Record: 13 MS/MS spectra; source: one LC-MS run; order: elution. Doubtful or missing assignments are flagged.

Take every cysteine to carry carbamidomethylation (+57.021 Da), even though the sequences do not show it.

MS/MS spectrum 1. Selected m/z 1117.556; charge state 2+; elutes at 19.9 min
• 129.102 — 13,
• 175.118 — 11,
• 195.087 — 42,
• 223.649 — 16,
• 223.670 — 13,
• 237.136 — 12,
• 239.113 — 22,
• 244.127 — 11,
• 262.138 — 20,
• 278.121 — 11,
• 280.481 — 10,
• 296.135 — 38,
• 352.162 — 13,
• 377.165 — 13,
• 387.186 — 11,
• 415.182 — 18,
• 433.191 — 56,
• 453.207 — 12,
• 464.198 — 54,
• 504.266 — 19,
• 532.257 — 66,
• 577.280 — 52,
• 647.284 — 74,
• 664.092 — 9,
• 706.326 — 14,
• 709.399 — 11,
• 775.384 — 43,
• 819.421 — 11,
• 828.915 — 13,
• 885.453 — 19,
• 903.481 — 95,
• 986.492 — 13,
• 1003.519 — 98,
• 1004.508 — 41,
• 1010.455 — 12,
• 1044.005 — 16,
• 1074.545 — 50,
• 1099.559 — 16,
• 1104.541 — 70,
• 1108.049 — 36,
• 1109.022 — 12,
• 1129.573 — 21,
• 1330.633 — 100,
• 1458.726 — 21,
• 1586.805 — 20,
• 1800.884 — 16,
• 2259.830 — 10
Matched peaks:
y12 1330.633
b8 903.481
b6 647.284
y10 1104.541
b5 532.257
b4 433.191
y4 464.198
y5 577.280
b7 775.384
b2 195.087
b3 296.135
precursor-H2O^2 1108.049
int(HT) 239.113
y13 1458.726
b10 1129.573
y2 262.138
y14 1586.805
a5 504.266
b16^2 885.453
b4-H2O 415.182
b19^2 1044.005
y6 706.326
int(HVD) 352.162
y3 377.165
b18^2 986.492
y1-H2O 129.102
b15^2 828.915
int(HV) 237.136
int(THVD) 453.207
y7 819.421
y2-H2O 244.127
b3-H2O 278.121
Ranking: {"GHTHVDKKPEPSTLEISDDK selected as M+1": "99%"}

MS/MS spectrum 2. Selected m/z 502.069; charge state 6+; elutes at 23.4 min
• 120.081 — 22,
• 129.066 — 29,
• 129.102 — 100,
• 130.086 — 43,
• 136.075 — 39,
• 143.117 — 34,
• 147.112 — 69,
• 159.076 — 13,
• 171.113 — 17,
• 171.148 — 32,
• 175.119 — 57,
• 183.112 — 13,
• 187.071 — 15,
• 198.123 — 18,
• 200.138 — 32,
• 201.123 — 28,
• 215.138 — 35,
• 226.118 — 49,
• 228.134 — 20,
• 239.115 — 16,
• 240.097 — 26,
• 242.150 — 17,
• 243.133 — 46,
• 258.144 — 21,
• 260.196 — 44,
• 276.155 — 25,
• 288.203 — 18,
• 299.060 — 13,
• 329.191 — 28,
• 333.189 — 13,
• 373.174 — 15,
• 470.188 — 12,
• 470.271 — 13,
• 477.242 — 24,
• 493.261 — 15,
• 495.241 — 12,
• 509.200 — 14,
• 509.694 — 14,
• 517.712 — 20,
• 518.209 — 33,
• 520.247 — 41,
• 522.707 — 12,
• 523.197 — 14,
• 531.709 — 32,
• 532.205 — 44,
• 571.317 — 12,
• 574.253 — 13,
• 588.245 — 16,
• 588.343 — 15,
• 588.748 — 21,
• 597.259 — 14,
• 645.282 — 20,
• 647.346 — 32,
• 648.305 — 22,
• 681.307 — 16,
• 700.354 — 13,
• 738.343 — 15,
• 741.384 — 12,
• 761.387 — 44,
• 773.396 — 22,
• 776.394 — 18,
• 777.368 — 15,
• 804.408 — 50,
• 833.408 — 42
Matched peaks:
y1-H2O 129.102
y1 147.112
y2 260.196
b9-NH3^2 532.205
y1-NH3 130.086
b9-H2O^2 531.709
b2-NH3 240.097
b10-NH3^2 588.748
b11-NH3^2 645.282
b10-H2O^2 588.245
y11-NH3^2 681.307
b2-H2O 239.115
y12^2 738.343
b10^2 597.259
y6 741.384
int(PQED) 470.188
y8-NH3^2 495.241
Ranking: {"QQSNTCHSHLLPQPQEDQHQDTHLK selected as M+1": "60%"}

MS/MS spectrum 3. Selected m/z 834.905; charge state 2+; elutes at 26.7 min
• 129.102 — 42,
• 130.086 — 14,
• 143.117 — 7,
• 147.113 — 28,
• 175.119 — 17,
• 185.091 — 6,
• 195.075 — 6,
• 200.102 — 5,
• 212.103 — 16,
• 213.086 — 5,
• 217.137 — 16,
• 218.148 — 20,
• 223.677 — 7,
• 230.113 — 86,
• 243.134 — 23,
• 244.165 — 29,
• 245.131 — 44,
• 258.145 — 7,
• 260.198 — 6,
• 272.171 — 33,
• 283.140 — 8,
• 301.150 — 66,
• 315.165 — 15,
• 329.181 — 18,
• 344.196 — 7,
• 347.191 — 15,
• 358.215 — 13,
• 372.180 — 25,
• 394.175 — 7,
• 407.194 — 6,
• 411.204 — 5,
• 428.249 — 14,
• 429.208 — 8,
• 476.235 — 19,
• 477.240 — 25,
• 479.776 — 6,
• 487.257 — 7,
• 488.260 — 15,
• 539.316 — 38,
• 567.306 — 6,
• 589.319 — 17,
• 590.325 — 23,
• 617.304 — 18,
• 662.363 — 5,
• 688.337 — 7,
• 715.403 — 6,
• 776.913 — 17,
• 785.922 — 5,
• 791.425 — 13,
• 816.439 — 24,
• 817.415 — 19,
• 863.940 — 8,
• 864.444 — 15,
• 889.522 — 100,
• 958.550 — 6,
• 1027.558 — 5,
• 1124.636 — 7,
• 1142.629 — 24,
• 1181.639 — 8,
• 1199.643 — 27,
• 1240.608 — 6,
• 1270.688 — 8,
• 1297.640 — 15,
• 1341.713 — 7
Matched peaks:
y8 889.522
b2 230.113
b3 301.150
y1-H2O 129.102
y5 539.316
y2 244.165
y1 147.113
y12-H3PO4 1199.643
y11-H3PO4 1142.629
b2-H2O 212.103
y12 1297.640
y1-NH3 130.086
y13-H3PO4 1270.688
b3-H2O 283.140
b5 429.208
y14-H3PO4 1341.713
y9-H3PO4^2 479.776
y11 1240.608
y9-H3PO4 958.550
int(PS) 185.091
int(QA) 200.102
b2-NH3 213.086
precursor-H3PO4^2 785.922
Ranking: {"TQAAGPSS[+79.9663]PPRPPTPK": "99%"}

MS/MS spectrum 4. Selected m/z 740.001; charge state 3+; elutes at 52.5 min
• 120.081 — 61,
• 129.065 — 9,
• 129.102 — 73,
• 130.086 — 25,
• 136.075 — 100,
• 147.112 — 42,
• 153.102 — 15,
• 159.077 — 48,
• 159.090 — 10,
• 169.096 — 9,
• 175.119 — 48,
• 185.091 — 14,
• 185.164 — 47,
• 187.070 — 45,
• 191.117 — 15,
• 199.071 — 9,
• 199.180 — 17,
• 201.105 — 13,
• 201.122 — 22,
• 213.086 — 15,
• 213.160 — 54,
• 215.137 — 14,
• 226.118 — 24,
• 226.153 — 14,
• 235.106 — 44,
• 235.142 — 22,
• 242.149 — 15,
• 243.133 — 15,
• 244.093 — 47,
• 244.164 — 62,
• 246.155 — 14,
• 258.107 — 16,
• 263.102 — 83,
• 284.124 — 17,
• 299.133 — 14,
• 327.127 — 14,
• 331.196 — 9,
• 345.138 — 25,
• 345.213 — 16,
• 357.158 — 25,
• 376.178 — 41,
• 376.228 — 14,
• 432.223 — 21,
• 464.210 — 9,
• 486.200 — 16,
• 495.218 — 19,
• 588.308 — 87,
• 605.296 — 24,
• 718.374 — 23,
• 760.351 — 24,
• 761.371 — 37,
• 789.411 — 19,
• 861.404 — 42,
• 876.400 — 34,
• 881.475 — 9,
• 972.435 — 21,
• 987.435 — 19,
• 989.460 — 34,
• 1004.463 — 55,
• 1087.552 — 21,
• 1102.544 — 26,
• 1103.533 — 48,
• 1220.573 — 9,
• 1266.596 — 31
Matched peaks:
y1-H2O 129.102
y2 244.164
a2 159.077
b3 244.093
b2 187.070
y1 147.112
y1-NH3 130.086
int(PMQ) 357.158
b4 345.138
y5 605.296
y6 718.374
y7 789.411
b6-H2O 495.218
int(PMQE) 486.200
y3 345.213
y2-H2O 226.153
b4-H2O 327.127
y12 1220.573
Ranking: {"DAGTPAPMQEGN[+0.9840]GTTAIMETPK": "80%"}

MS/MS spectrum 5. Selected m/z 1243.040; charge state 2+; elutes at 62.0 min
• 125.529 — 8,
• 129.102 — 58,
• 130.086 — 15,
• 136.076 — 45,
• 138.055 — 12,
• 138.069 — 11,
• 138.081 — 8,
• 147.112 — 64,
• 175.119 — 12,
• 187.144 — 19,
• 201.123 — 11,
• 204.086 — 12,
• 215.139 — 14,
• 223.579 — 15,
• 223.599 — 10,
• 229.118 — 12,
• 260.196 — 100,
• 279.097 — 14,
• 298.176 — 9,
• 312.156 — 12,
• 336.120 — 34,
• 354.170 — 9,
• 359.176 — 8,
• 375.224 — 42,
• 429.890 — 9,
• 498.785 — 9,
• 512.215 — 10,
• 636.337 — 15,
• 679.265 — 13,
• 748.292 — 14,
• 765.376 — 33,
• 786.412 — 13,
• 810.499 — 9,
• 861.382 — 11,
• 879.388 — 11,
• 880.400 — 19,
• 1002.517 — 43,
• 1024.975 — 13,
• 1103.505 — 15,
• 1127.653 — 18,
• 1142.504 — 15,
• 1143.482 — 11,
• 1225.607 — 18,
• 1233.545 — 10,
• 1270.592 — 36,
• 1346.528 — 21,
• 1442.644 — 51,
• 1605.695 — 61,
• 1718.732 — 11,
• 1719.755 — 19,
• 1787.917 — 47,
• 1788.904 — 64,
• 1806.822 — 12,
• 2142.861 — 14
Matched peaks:
y2 260.196
y1 147.112
y13 1605.695
y1-H2O 129.102
y12 1442.644
Y immonium 136.076
y3 375.224
y10 1270.592
b3 336.120
y6 765.376
y7 880.400
y9 1142.504
y5 636.337
y1-NH3 130.086
y20^2 1103.505
b2 279.097
b8-H2O 748.292
b7 679.265
int(DL) 229.118
b9 879.388
int(SI) 201.123
b9-H2O 861.382
precursor-H2O^2 1233.545
Ranking: {"YN[+0.9840]GTGGQSIYGDKFDDENFDLK selected as M+1": "90%"}

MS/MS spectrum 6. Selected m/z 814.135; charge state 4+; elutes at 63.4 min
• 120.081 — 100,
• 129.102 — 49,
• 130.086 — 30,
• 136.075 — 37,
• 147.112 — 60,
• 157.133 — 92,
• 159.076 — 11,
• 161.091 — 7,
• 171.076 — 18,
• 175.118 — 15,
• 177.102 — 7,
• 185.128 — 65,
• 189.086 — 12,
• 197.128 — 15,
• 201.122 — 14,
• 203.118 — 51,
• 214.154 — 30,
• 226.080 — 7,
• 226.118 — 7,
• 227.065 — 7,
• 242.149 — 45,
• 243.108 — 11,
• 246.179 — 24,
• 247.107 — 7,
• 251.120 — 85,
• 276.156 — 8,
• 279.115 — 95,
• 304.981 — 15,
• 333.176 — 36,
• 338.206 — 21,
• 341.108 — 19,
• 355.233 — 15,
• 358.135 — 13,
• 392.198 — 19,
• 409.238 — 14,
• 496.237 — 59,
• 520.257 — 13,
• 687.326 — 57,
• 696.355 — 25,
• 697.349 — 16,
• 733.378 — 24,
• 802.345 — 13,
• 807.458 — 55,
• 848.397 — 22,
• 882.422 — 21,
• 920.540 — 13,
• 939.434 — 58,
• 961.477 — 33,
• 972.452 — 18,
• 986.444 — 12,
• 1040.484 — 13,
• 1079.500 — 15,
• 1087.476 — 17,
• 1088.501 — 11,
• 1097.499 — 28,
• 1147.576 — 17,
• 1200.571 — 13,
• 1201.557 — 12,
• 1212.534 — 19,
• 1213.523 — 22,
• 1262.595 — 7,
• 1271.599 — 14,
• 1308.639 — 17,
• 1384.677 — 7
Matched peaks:
F immonium 120.081
a2 157.133
b2 185.128
y1 147.112
b13-H2O^2 687.326
y1-H2O 129.102
y9 961.477
y1-NH3 130.086
b20^2 1097.499
b13^2 696.355
y2 246.179
y7 733.378
y8 848.397
y11 1147.576
b4 355.233
int(NQD) 358.135
b20-H2O^2 1088.501
y12 1262.595
Ranking: {"ALLGFSSDVTDREDDKNQDSVIN[+0.9840]GTEAEVK": "85%"}

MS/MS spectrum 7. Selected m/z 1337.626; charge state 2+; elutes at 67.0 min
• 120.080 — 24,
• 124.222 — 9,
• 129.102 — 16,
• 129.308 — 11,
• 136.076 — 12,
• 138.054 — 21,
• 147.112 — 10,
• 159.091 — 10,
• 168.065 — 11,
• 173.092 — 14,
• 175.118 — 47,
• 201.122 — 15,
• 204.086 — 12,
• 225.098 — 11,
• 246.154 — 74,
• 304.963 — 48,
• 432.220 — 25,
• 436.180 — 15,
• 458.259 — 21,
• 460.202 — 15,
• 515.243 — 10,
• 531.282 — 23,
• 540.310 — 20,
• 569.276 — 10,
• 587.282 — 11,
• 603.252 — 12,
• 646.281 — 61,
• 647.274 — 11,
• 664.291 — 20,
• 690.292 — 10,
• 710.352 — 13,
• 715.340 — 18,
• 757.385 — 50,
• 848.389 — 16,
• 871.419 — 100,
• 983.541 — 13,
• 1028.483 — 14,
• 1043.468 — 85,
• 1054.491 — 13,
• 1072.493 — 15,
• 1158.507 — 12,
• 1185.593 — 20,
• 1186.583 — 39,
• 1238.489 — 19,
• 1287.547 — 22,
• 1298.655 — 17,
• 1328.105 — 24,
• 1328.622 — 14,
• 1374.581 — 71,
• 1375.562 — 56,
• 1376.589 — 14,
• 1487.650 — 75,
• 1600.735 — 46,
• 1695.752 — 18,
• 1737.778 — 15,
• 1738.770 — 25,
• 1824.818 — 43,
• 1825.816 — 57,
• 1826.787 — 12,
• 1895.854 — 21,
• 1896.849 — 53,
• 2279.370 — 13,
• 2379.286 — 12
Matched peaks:
y8 871.419
y10 1043.468
y14 1487.650
y2 246.154
y13 1374.581
b6-H2O 646.281
y17 isotope 1825.816
y18 isotope 1896.849
y7 757.385
y1 175.118
y15 1600.735
y17 1824.818
y16 isotope 1738.770
y4 432.220
precursor-NH3^2 1328.105
y5 531.282
y12 1287.547
y18 1895.854
b6 664.291
b11 1185.593
b12 1298.655
a2 201.122
b10 1072.493
y16 1737.778
int(SYNA) 436.180
b10-H2O 1054.491
Y immonium 136.076
y11 1158.507
int(SH) 225.098
b6-NH3 647.274
Ranking: {"EVSYNALASHIISEDGDNPEVGEAR selected as M+2": "99%"}

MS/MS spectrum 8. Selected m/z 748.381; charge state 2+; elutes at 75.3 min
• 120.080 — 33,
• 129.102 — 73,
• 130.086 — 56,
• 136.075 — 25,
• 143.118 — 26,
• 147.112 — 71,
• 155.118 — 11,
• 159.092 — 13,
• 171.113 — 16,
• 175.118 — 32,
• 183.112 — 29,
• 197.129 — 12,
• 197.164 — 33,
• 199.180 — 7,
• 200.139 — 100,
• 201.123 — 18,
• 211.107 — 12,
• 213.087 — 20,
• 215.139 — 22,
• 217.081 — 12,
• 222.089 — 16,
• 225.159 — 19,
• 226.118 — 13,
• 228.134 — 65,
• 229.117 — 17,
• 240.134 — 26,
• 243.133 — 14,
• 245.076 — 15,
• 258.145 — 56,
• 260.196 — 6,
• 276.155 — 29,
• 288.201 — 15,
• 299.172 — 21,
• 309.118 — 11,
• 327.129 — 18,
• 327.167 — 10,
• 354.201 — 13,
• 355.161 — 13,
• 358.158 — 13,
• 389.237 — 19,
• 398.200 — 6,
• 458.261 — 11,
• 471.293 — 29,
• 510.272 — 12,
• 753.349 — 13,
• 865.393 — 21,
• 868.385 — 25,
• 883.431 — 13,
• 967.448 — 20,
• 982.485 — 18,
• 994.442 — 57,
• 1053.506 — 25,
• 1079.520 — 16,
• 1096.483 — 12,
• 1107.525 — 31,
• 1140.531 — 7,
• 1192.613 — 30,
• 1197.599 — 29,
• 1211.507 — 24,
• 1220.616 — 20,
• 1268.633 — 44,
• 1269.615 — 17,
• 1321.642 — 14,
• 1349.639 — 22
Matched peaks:
a2 200.139
y1-H2O 129.102
y1 147.112
b2 228.134
b9 994.442
y1-NH3 130.086
y2-H2O 258.145
y11 1268.633
b10 1107.525
a11 1192.613
y10 1197.599
y2 276.155
int(TV-H2O) 183.112
b12 1349.639
int(EI-CO) 215.139
b8 865.393
b3 299.172
b11 1220.616
y3 389.237
int(TV) 201.123
int(EI) 243.133
y7 883.431
b2-NH3 211.107
Ranking: {"NLANTVTEEILEK with a sodium ion in place of a proton (+21.982 Da) (unlocalised)": "90%"}

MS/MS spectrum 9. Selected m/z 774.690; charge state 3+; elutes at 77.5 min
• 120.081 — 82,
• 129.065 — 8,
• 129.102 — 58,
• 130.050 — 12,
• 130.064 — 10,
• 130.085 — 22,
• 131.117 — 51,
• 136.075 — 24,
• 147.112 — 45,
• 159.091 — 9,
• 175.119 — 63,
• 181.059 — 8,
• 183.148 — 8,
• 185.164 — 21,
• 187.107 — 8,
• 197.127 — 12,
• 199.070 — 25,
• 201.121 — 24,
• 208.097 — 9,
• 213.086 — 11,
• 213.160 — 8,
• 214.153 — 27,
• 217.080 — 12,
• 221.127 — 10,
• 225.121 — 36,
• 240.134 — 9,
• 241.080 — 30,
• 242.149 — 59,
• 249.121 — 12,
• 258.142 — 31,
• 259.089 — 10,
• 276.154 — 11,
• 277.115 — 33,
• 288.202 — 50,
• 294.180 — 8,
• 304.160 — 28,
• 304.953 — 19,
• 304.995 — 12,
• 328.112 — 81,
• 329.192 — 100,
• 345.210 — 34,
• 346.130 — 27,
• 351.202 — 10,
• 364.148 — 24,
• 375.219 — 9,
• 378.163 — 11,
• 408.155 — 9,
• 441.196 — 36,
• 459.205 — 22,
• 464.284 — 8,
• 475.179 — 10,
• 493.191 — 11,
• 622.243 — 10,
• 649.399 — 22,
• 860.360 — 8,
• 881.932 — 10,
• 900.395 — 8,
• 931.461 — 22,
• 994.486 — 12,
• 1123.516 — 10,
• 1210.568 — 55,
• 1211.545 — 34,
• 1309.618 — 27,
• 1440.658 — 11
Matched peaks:
F immonium 120.081
b2 242.149
y1-H2O 129.102
y1 147.112
b2-NH3 225.121
y12 1309.618
a2 214.153
int(FDT) 364.148
y6 649.399
y1-NH3 130.085
y9 994.486
y13 1440.658
int(DTFE) 493.191
int(TFE) 378.163
y10 1123.516
y3 351.202
int(FEM) 408.155
y4 464.284
y2 294.180
Ranking: {"LQFDTFEMVSEDDDGKLGFK selected as M+1": "99%"}

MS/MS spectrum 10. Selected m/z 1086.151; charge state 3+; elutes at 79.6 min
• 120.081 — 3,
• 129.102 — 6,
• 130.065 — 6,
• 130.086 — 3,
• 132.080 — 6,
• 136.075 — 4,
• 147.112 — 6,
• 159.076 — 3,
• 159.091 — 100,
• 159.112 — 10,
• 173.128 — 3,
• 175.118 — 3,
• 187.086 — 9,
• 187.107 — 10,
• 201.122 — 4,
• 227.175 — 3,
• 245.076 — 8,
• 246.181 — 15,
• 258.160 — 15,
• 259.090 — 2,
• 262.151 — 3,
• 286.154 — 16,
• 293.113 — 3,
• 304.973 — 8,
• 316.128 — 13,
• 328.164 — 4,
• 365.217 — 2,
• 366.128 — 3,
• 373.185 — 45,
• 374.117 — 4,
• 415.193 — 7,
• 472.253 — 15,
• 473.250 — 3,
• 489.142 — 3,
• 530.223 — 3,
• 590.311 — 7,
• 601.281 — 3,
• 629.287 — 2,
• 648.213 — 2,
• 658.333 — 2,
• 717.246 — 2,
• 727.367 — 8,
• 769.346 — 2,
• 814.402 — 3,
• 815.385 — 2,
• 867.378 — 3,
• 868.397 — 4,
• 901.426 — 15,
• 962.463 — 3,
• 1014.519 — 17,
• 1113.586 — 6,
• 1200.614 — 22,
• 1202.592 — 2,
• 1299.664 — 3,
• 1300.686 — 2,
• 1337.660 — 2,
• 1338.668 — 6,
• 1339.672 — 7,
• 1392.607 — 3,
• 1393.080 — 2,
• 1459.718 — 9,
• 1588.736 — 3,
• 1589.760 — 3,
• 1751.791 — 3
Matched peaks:
W immonium 159.091
b3 373.185
y11 1200.614
y9 1014.519
int(VW) 286.154
b4 472.253
y2 246.181
int(VW-CO) 258.160
y8 901.426
int(WE) 316.128
b2 187.107
a2 159.112
y13 1459.718
int(DE) 245.076
y6 727.367
y5 590.311
int(VWE) 415.193
y1-H2O 129.102
y1 147.112
y10 1113.586
int(LS) 201.122
Y immonium 136.075
int(DEE) 374.117
y7 814.402
y1-NH3 130.086
int(EY) 293.113
int(LS-CO) 173.128
int(WEVD) 530.223
int(DEED) 489.142
int(EE) 259.090
b5 658.333
Ranking: {"SVWVWEVDEEDEYECVSVLSSHTQDVK selected as M+2": "99%"}

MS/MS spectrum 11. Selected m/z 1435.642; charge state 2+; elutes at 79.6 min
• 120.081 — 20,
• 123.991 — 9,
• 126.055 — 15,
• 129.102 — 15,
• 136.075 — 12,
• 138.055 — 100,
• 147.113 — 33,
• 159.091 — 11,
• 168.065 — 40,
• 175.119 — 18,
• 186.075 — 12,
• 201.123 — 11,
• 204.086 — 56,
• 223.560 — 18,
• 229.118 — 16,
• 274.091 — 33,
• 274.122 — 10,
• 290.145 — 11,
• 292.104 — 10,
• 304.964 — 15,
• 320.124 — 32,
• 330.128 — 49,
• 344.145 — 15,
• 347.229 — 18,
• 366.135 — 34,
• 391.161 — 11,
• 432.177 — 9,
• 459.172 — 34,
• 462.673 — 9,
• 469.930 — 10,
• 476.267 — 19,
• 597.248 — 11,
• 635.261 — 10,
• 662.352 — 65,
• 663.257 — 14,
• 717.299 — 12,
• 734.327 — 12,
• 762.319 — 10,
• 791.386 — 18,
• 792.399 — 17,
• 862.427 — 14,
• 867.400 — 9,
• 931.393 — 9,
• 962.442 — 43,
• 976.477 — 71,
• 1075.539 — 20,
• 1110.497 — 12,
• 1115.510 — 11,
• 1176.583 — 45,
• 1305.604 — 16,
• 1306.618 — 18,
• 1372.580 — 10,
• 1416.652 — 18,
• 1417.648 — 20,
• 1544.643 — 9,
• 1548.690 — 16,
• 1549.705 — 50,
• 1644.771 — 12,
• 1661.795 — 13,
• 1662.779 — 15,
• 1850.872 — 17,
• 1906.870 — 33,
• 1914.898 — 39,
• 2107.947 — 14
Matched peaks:
y8 976.477
y5 662.352
y13 isotope 1549.705
b3 330.128
y10 1176.583
int(DDLD) 459.172
y17 1906.870
y1 147.113
int(DGF) 320.124
y9 1075.539
F immonium 120.081
y12-NH3 isotope 1417.648
y4 476.267
y6 791.386
y12-NH3 1416.652
y3 347.229
y13 1548.690
int(DDL) 344.145
y1-H2O 129.102
y7 862.427
y14 1661.795
a7 734.327
y14-NH3 1644.771
int(DGFA) 391.161
W immonium 159.091
b6-H2O 597.248
b7 762.319
Ranking: {"VDDLDGFAEGGMIDQETVNAEWETVK selected as M+2": "98%"}

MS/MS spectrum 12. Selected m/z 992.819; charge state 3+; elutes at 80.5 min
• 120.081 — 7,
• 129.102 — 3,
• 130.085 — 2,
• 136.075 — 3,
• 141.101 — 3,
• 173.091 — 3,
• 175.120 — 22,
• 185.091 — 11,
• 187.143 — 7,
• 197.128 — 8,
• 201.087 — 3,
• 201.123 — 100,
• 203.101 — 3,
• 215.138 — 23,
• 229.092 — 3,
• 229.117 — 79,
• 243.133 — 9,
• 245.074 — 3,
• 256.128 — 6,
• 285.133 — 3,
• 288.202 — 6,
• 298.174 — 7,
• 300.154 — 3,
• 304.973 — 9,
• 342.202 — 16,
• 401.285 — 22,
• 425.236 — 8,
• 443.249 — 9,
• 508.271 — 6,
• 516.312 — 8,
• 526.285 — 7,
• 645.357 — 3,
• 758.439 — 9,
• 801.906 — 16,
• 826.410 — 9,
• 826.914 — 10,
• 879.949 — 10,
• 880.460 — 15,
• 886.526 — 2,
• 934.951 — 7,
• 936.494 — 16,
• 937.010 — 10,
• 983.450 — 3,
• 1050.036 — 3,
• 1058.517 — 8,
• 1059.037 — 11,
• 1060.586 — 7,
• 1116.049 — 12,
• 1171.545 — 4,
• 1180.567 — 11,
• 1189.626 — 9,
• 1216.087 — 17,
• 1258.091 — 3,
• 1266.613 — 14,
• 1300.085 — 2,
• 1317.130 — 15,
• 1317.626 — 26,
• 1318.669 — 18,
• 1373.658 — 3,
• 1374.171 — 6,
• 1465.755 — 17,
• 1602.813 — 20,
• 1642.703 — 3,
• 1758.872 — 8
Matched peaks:
a2 201.123
b2 229.117
y23^2 isotope 1317.626
int(IT) 215.138
y3 401.285
y1 175.120
y13 1602.813
y11 1318.669
y12 1465.755
y21^2 1216.087
b3 342.202
y13^2 801.906
y16^2 936.494
y23^2 1317.130
y22^2 1266.613
y19^2 1116.049
int(TT-H2O) 185.091
y20^2 1180.567
y15^2 879.949
b4 443.249
int(LE) 243.133
y6 758.439
y10 1189.626
y4 516.312
y18^2 1058.517
int(IT-H2O) 197.128
y15 1758.872
b4-H2O 425.236
y9 1060.586
b5-H2O 526.285
int(IT-CO) 187.143
F immonium 120.081
y2 288.202
y24^2 isotope 1374.171
y20-H2O^2 1171.545
y5 645.357
int(AE) 201.087
int(HF) 285.133
y22-NH3^2 1258.091
y18-NH3^2 1050.036
int(TA) 173.091
y24^2 1373.658
int(ED) 245.074
int(TT) 203.101
y7 886.526
Ranking: {"DIITTAEDEDLGVHFEESSKLEDLLR selected as M+2": "99%"}

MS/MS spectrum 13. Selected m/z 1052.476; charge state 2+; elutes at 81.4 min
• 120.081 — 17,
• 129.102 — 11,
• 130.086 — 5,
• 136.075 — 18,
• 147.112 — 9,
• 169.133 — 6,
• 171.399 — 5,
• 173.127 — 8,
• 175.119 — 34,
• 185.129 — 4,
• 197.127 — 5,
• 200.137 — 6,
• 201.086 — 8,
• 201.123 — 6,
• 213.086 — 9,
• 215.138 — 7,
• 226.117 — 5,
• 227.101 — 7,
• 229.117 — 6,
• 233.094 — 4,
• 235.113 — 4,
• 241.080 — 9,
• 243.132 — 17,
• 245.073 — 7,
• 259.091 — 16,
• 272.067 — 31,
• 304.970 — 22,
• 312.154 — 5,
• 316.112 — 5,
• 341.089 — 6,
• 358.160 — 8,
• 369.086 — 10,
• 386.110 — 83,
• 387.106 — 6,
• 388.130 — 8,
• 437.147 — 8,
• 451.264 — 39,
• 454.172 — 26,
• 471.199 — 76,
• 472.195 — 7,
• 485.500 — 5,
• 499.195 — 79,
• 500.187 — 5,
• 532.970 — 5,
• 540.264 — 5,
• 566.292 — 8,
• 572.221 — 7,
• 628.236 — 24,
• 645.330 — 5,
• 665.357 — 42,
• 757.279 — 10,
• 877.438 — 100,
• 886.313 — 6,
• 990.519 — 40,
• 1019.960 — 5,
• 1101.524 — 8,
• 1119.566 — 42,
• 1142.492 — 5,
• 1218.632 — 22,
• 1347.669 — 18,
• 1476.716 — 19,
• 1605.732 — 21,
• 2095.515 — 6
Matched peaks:
y7 877.438
b3 386.110
b4 499.195
a4 471.199
y9 1119.566
y5 665.357
y8 990.519
y3 451.264
y1 175.119
b2 272.067
b5 628.236
y10 1218.632
y12 1476.716
y11 1347.669
Y immonium 136.075
int(IE) 243.132
int(EE) 259.091
b6 757.279
b3-NH3 369.086
int(EE-H2O) 241.080
int(PD) 213.086
int(EEV) 358.160
y4 566.292
int(EEE) 388.130
int(IE-CO) 215.138
int(EV) 229.117
int(EV-CO) 201.123
b7 886.313
int(PDV) 312.154
Ranking: {"CQ[-17.0265]NIEEEVELPDVDYLR": "55%", "CQN[-17.0265]IEEEVELPDVDYLR": "20%"}
The doubt is over which residue is modified.

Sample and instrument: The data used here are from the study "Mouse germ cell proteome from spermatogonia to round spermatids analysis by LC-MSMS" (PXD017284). Species sampled: Mus musculus. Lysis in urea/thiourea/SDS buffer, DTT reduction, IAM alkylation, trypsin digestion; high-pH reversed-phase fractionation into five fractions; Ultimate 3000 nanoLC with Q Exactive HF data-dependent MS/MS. Sample conditions: material: male germ cells; fraction: fraction 1. Digestion of the proteins employed trypsin. Note that the data were acquired on Q Exactive HF with HCD fragmentation.